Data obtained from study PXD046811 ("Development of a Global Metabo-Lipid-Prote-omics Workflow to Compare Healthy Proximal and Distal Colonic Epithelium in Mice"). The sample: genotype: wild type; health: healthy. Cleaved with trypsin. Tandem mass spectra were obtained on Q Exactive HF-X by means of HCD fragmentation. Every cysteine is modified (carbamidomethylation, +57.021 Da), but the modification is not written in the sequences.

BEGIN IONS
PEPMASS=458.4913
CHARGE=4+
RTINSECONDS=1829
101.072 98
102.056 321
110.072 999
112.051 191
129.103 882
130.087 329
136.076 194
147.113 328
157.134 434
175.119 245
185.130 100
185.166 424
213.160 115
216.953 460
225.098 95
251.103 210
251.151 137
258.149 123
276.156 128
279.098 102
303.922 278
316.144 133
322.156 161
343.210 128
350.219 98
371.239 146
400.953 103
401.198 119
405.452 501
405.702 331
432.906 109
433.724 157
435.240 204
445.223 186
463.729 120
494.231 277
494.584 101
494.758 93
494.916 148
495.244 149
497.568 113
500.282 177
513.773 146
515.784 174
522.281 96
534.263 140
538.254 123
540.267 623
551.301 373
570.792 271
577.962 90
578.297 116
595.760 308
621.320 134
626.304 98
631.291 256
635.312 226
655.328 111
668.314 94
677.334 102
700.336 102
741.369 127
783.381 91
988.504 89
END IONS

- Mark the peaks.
  y1 = 147.11 | y2 = 276.16 | y4 = 494.23 | y5 = 631.29 | y5++ = 316.14 | y7++ = 401.20 | y12++ = 677.33 | y13++ = 741.37 | y13+++ = 494.58 | y14+++ = 540.27 | y14++++ = 405.45 | y15+++ = 577.96 | y15++++ = 433.72 | b2 = 213.16 | b3 = 350.22 | b9++ = 515.78 | b10++ = 551.30 | y1-H2O = 129.10 | y1-NH3 = 130.09 | y2-H2O = 258.15 | y7-H2O = 783.38 | a2 = 185.17 | immonium Q = 101.07 | immonium E = 102.06 | immonium H = 110.07 | y14++++ isotope = 405.70 | y13+++ isotope = 494.92 | y15+++ isotope = 578.30

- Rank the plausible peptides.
  VLHQRPNANAVHSMEK (prob. 0.99)